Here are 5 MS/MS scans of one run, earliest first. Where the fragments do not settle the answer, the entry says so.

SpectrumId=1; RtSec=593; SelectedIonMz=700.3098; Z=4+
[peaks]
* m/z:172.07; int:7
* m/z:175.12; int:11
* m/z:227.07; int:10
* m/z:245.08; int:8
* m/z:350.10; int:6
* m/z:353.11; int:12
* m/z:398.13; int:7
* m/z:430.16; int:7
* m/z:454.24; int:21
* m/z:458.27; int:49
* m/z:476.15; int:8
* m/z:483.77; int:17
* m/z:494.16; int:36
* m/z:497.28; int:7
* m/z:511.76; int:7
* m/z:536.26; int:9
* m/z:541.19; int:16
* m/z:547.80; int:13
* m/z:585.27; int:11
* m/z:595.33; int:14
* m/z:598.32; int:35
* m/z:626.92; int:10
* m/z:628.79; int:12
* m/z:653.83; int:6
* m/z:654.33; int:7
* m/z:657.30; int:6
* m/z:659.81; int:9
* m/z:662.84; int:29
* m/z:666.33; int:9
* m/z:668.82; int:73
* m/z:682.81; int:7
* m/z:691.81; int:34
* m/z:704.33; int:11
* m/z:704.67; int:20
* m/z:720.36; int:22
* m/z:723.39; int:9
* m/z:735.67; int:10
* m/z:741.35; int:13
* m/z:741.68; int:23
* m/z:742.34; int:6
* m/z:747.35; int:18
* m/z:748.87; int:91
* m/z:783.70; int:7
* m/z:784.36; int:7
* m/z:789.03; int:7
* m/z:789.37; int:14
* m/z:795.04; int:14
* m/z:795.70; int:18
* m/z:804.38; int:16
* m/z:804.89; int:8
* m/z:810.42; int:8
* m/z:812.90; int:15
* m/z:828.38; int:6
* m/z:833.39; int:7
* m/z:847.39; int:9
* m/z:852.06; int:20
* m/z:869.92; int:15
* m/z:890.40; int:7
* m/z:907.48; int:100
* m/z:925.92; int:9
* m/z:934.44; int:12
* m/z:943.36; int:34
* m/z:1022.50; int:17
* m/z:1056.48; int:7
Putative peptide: EDGNE[+14.0157]EDKENQGDETQGQQPPQRR
Confidence: 0.70
Competing matches: EDGNEE[+14.0157]DKENQGDETQGQQPPQRR (0.10)
Marked peaks for the leading candidate: y13++ = 748.87; y10++ = 598.32; y11++ = 662.84; y12++ = 720.36; y22+++ = 852.06; y18+++ M+1 = 704.67; y19+++ = 747.35; y8++ = 483.77; y14-NH3++ = 804.38; b5-H2O = 541.19; y14++ = 812.90; y15++ = 869.92; y20+++ = 795.04; y9++ = 547.80; y16++ = 934.44; y18+++ = 704.33; y1 = 175.12; b2-H2O = 227.07; y16-NH3++ = 925.92; b2 = 245.08; y23+++ = 890.40; y11-NH3++ = 654.33; int DGNE[+14.0157] = 430.16; b4-H2O = 398.13; y11-H2O++ = 653.83

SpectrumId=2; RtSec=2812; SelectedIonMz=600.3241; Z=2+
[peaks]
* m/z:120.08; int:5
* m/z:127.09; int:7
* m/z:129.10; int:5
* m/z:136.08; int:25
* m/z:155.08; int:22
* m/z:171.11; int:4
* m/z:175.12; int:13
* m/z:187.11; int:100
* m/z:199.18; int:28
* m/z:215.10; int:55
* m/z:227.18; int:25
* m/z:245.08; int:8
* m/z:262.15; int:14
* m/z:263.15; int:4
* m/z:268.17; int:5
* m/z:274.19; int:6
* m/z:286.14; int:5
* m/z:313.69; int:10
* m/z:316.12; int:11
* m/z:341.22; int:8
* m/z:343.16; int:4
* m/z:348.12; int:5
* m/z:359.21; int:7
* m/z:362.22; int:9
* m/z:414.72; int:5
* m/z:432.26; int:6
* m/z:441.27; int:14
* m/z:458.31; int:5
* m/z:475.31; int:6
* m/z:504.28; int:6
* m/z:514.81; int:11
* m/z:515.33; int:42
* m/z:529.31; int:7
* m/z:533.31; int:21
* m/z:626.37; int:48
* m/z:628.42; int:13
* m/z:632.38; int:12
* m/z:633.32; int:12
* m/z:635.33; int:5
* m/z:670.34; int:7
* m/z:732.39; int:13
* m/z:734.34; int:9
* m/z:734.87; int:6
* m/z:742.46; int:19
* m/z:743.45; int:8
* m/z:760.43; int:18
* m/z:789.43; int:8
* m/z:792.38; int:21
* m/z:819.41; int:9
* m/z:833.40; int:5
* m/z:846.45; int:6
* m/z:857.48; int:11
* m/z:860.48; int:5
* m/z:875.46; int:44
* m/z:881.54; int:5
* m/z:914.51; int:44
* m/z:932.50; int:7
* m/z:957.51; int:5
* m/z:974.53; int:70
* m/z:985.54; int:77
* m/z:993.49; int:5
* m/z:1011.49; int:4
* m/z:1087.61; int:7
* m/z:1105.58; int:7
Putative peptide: AE[+14.0157]AGDNLGALVR
Confidence: 0.90
Error: +2.5 ppm; Bond coverage: 9 of 11; From protein: Elongation factor Tu, mitochondrial (TUFM, P49411)
Marked peaks: a2 = 187.11; y10 = 985.54; b2 = 215.10; y9 = 914.51; y5 = 515.33; y7 = 742.46; y6 = 628.42; y1 = 175.12; y8 = 857.48; int GALV = 341.22; y2 = 274.19; b3 = 286.14; y4 = 458.31; b4 = 343.16

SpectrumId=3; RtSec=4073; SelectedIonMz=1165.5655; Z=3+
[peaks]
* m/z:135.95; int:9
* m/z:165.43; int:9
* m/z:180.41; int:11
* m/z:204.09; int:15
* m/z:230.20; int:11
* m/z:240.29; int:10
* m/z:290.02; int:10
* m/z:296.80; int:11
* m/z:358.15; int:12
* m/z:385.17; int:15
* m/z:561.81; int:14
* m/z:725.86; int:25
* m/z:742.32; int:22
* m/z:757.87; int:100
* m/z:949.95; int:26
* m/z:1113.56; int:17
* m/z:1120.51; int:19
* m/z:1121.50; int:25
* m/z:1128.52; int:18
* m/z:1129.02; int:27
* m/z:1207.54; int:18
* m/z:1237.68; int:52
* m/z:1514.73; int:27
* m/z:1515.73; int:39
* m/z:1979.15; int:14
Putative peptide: LQALKEEPQTVPEMPGETPPLSPIDM[+15.9949]ESQER isolated at M+2
Confidence: 0.60
Marked peaks: y13++ = 757.87; b11 = 1237.68; y13 M+1 = 1515.73; y13 = 1514.73; y20++ M+1 = 1129.02; y17++ = 949.95; y13-CH4SO++ = 725.86; y10 = 1207.54; y20++ = 1128.52; int PGET = 385.17; int PEM = 358.15

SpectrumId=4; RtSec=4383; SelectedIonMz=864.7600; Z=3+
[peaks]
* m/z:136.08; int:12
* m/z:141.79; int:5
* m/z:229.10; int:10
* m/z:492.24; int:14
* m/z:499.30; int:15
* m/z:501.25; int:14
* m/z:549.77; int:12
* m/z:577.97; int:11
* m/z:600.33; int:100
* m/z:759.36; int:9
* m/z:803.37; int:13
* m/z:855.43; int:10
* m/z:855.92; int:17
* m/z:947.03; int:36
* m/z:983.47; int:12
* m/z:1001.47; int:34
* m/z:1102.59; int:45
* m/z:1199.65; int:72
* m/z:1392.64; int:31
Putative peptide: M[+15.9949]LDRDVGPTPMYPPTYLEPGIGR isolated at M+1
Confidence: 0.90
Bond coverage: 6 of 22; From protein: LIM domain-binding protein 1 (LDB1, Q86U70)
Marked peaks: y11++ = 600.33; y11 = 1199.65; y10 = 1102.59; b9 = 1001.47; b12 = 1392.64; y5 = 499.30; b9-H2O++ = 492.24; b9++ = 501.25; b7 = 803.37; b9-H2O = 983.47; Y immonium = 136.08; b10++ = 549.77; int PM = 229.10

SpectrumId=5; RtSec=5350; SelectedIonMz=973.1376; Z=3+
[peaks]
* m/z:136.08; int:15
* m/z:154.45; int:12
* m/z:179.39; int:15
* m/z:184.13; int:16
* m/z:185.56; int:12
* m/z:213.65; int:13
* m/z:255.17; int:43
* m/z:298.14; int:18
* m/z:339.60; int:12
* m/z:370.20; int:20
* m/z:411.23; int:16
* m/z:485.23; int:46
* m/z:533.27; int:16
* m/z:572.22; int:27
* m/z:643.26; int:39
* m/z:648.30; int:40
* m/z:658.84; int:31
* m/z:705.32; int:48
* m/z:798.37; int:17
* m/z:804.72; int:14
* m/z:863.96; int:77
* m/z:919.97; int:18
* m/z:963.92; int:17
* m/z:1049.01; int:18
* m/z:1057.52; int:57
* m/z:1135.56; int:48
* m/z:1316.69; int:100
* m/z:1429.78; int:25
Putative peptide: [+27.9949]-LIDDYGVEEEPAELPEGTSLTVDNKR
Confidence: 0.40
Marked peaks: y12 = 1316.69; y16++ = 863.96; y19++ = 1057.52; b6 = 705.32; y21++ = 1135.56; b4 = 485.23; b2 = 255.17; b5 = 648.30; y12++ = 658.84; y13 = 1429.78; b3 = 370.20; y17-NH3++ = 919.97; int EPA = 298.14; y19-NH3++ = 1049.01; int PAEL = 411.23; Y immonium = 136.08

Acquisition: This one is from Homo sapiens. The sample: strain: RPMI8226; material: myeloma cell line immunoprecipitate; genotype: transfected with HA-EZH2 plasmid; treatment: anti-HA immunoprecipitation (bait HA-EZH2); extract: anti-HA immunoprecipitate, SDS-PAGE gel band, trypsin digest. The proteins had been digested by trypsin. Acquired on LTQ Orbitrap with HCD.